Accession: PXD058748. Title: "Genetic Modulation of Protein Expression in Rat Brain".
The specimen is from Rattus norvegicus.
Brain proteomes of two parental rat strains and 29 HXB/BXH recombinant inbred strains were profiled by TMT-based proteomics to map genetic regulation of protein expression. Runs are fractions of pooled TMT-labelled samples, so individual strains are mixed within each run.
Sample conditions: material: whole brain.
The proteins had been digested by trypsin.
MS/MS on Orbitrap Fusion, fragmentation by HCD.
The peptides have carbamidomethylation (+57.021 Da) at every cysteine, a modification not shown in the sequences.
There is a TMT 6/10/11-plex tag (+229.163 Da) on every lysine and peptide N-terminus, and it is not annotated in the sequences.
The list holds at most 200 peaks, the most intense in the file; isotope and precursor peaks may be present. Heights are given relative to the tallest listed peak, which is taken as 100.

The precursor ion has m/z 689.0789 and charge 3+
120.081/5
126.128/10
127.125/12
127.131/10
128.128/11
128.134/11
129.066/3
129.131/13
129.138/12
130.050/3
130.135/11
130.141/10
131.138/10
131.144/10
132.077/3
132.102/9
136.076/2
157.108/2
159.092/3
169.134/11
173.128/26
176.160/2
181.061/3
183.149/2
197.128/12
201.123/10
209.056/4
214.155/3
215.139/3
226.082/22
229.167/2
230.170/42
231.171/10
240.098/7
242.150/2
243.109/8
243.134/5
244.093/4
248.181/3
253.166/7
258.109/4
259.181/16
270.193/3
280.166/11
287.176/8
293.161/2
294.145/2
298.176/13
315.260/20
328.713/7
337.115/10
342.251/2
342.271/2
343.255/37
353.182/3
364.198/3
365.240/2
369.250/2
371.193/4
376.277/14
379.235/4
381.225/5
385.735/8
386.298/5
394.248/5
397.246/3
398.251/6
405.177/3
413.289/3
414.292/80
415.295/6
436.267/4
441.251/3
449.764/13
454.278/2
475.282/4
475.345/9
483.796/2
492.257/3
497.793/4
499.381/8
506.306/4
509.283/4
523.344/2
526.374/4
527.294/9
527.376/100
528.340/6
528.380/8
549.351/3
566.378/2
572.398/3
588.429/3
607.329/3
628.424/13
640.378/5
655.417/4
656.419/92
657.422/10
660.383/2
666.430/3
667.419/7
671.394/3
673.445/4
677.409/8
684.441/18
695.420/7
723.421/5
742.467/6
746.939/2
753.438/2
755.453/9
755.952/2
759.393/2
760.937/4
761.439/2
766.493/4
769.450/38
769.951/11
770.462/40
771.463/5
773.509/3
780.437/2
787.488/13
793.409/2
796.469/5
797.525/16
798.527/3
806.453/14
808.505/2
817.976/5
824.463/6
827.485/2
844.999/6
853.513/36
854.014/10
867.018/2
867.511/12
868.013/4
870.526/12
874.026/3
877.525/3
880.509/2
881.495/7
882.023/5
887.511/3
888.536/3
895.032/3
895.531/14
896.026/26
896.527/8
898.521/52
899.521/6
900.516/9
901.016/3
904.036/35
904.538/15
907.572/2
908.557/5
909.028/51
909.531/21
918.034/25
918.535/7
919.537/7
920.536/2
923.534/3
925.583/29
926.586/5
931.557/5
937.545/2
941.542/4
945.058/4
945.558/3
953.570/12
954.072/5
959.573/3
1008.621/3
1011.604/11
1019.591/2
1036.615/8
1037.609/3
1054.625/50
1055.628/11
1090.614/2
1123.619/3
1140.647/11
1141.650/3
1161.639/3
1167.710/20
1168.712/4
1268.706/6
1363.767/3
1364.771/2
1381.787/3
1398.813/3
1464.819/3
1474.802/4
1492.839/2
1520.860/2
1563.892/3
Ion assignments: 527.38 b3+, 656.42 b4+, 414.29 b2+, 898.52 b6+, 909.03 b14-H2O++, 1054.63 y9+, 230.17 intact tag, 770.46 b5+, 769.45 b11++, 343.26 b1+, 925.58 y8+, 173.13 internal-VT-CO, 918.03 b14++, 226.08 internal-EN-H2O, 909.53 b14-H2O++ iso1, 1167.71 y10+, 315.26 a1+, 684.44 y6+, 797.53 y7+, 298.18 internal-PVT, 628.42 a4+, 129.13 reporter, 867.51 b13++, 197.13 internal-PV, 870.53 a6+, 129.14 reporter, 127.13 reporter, 1140.65 b8+, 128.13 reporter, 130.14 reporter, 169.13 internal-PV-CO, 1055.63 y9+ iso1, 128.13 reporter, 769.95 b11++ iso1, 1011.60 b7+, 280.17 internal-PVT-H2O, 130.14 reporter, 201.12 internal-VT, 126.13 reporter, 131.14 reporter, 131.14 reporter, 231.17 y2+, 657.42 b4+ iso1, 127.13 reporter, 527.29 internal-EQLR, 132.10 y1+, 499.38 a3+, 1036.62 y9-H2O+, 528.38 b3+ iso1, 243.11 internal-NQ, 918.54 b14++ iso1, 667.42 y6-NH3+, 240.10 internal-EQ-H2O, 881.50 b6-NH3+, 899.52 b6+ iso1, 742.47 a5+, 398.25 internal-QLR, 528.34 y5+, 415.30 b2+ iso1, 1268.71 b9+, 771.46 b5+ iso1, 243.13 internal-LE, 386.30 a2+, 926.59 y8+ iso1, 817.98 b12++, 908.56 y8-NH3+, 868.01 b13++ iso1, 1168.71 y10+ iso1, 371.19 internal-QLE, 258.11 internal-EQ, 760.94 b11-NH3++, 244.09 internal-EN, 1381.79 b10+, 214.16 internal-QL-CO, 1141.65 b8+ iso1, 1123.62 b8-NH3+, 353.18 internal-QLE-H2O, 270.19 internal-LR, 215.14 internal-LE-CO, 397.25 internal-PVTV, 666.43 y6-H2O+, 798.53 y7+ iso1, 880.51 b6-H2O+, 454.28 internal-RPVT, 1520.86 b11-NH3+, 761.44 b11-NH3++ iso1, 753.44 b5-NH3+, 907.57 y8-H2O+, 242.15 internal-QL
Proposed peptide: IALENQLEQLRPVTVL
Probability: 0.99
PTMs: only the fixed ones | Molecular formula: C90[13C]4H162N23[15N]O27 | Theoretical neutral mass: 2064.2146 Da | Mass error: +0.1 ppm | Bond coverage: 15 of 15 | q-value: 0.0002 | Taxon: Rattus norvegicus | Measured neutral mass: 2064.215 Da | Order not shown by the fragments: none